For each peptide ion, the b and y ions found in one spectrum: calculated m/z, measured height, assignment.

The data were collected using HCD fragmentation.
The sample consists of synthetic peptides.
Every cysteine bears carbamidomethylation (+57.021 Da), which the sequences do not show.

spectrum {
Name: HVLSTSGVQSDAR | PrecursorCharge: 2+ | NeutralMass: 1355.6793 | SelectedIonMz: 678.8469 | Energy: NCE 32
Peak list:
(175.12,3) y1
(237.13,65) b2
(246.16,31) y2
(350.22,8) b3
(437.25,3) b4
(448.22,2) y4
(576.27,2) y5
(625.33,1) b6
(675.34,1) y6
(732.36,6) y7
(781.42,2) b8
(819.40,11) y8
(909.48,1) b9
(920.44,12) y9
(1007.48,32) y10
(1111.54,4) b11
(1120.56,100) y11
(1219.63,16) y12
}

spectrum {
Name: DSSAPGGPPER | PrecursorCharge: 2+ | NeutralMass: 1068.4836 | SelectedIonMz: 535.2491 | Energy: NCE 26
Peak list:
(203.07,5) b2
(290.10,6) b3
(355.19,59) y7++
(361.14,8) b4
(390.70,7) y8++
(498.27,5) y4
(555.29,3) y5
(612.31,7) y6
(709.36,100) y7
(780.40,4) y8
(867.43,5) y9
}

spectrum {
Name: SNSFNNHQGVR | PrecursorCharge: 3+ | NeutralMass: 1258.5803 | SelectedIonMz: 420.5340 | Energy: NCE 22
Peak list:
(175.12,3) y1
(202.08,21) b2
(289.11,3) b3
(298.67,3) y5++
(331.21,6) y3
(355.69,7) y6++
(412.71,40) y7++
(459.27,8) y4
(486.24,26) y8++
(529.76,100) y9++
(586.78,10) y10++
(596.33,4) y5
(710.37,2) y6
(824.41,3) y7
}

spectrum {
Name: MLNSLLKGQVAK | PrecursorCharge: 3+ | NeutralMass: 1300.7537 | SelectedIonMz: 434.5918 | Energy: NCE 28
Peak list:
(147.11,11) y1
(218.15,8) y2
(245.13,10) b2
(315.70,3) y6++
(317.22,3) y3
(359.17,1) b3
(372.24,4) y7++
(428.78,6) y8++
(429.25,2) b8++
(446.21,1) b4
(472.30,20) y9++
(502.30,22) y5
(529.32,89) y10++
(559.29,2) b5
(585.86,100) y11++
(630.39,18) y6
(743.48,17) y7
(856.56,6) y8
(943.59,6) y9
}